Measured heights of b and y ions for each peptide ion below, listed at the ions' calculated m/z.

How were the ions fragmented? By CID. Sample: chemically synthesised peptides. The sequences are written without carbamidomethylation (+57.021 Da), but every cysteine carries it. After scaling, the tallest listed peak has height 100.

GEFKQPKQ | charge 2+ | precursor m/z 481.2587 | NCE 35
147.076 16 y1
187.071 16 b2
231.621 2 b4++
275.171 5 y2
314.692 5 y5++
334.140 6 b3
372.224 32 y3
388.227 100 y6++
408.224 2 b7++
452.748 4 y7++
462.235 15 b4
500.283 6 y4
590.293 43 b5
628.378 19 y5
687.346 4 b6
775.446 16 y6
815.441 32 b7

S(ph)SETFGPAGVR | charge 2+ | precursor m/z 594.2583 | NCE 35
175.119 9 y1
255.038 6 b2
274.187 6 y2
331.209 19 y3
352.198 2 y7++
384.080 10 b3
402.246 4 y4
402.722 11 y8++
467.243 14 y9++
485.128 23 b4
499.299 72 y5
510.759 4 y10++
556.320 100 y6
632.196 17 b5
689.218 4 b6
703.389 38 y7
786.271 2 b7
804.436 30 y8
857.308 5 b8
914.329 2 b9
933.479 3 y9
1013.398 8 b10

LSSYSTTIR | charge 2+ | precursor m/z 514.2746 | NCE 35
175.119 2 y1
201.123 22 b2
288.203 7 y2
389.251 9 y3
414.217 11 y7++
451.219 7 b4
457.733 4 y8++
490.298 18 y4
538.251 2 b5
577.330 47 y5
740.346 22 b7
827.426 100 y7
914.458 16 y8

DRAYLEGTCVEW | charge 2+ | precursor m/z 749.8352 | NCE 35
272.135 6 b2
334.140 21 y2
343.172 6 b3
403.196 3 b7++
433.208 9 y3
506.236 21 b4
533.735 9 b9++
583.269 35 b10++
593.239 38 y4
619.320 74 b5
647.790 100 b11++
692.322 26 y11++
694.286 15 y5
805.384 12 b7
880.351 32 y7
906.432 50 b8
993.435 18 y8
1066.462 26 b9
1156.498 6 y9
1165.531 91 b10
1227.535 15 y10
1294.573 88 b11

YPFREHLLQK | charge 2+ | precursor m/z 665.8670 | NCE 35
261.123 5 b2
275.171 11 y2
347.171 3 b5++
388.255 23 y3
408.192 3 b3
415.701 3 b6++
462.275 5 y7++
472.243 37 b7++
501.340 23 y4
528.785 72 b8++
535.809 12 y8++
564.293 12 b4
584.335 69 y9++
592.814 95 b9++
638.398 35 y5
693.336 22 b5
767.441 9 y6
830.394 40 b6
923.542 8 y7
943.478 63 b7
1056.562 100 b8
1070.611 9 y8
1167.663 5 y9
1184.621 29 b9

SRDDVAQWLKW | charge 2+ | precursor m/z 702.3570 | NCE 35
205.097 1 y1
244.140 2 b2
333.192 17 y2
359.167 3 b3
386.683 2 b7++
446.276 5 y3
465.763 4 y7++
474.194 19 b4
479.723 10 b8++
536.265 6 b9++
573.263 9 b5
600.312 14 b10++
632.355 8 y4
644.300 13 b6
760.414 2 y5
772.358 37 b7
831.451 3 y6
930.520 15 y7
958.438 40 b8
1045.547 2 y8
1071.522 100 b9
1160.573 2 y9
1199.617 11 b10

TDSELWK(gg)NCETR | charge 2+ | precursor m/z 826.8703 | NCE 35
276.167 11 y2
304.114 2 b3
405.209 9 y3
433.157 7 b4
546.241 17 b5
554.254 12 y7++
565.240 31 y4
610.796 13 y8++
675.317 7 y9++
679.283 100 y5
718.833 64 y10++
732.320 23 b6
776.346 4 y11++
921.421 100 y6
974.458 38 b7
1088.501 9 b8
1107.500 94 y7
1220.584 25 y8
1248.531 4 b9
1349.627 2 y9
1377.574 8 b10
1436.659 1 y10
1478.622 5 b11